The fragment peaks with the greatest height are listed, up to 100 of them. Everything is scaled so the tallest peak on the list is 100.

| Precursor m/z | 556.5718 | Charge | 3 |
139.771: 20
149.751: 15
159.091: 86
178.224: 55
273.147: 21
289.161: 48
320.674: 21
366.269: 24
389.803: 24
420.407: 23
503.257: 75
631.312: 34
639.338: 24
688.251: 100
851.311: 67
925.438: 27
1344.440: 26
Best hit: RDEDGDYWQVDNR
Certainty: 0.90
PTMs: none | Chemical formula: C69H98N22O27 | Theoretical neutral mass: 1666.6972 Da | Error: -2.2 ppm | Neutral mass: 1666.694 Da
Peak identities:
159.091 → imm. W
289.161 → y(2)
503.257 → y(4)
631.312 → y(5)
688.251 → b(6)
851.311 → b(7)

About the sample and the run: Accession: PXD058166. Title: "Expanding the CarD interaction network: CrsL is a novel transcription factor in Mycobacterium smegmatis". The biological material was derived from Mycolicibacterium smegmatis. Conditions of this sample: material: cells; genotype: wild type (untagged); time: stationary phase (24 h); medium: Middlebrook 7H9 with 0.2% glycerol and 0.05% Tween 80; extract: anti-FLAG immunoprecipitation eluate. Proteolysis was carried out with trypsin. How were the spectra acquired? On Orbitrap Fusion Lumos, using HCD.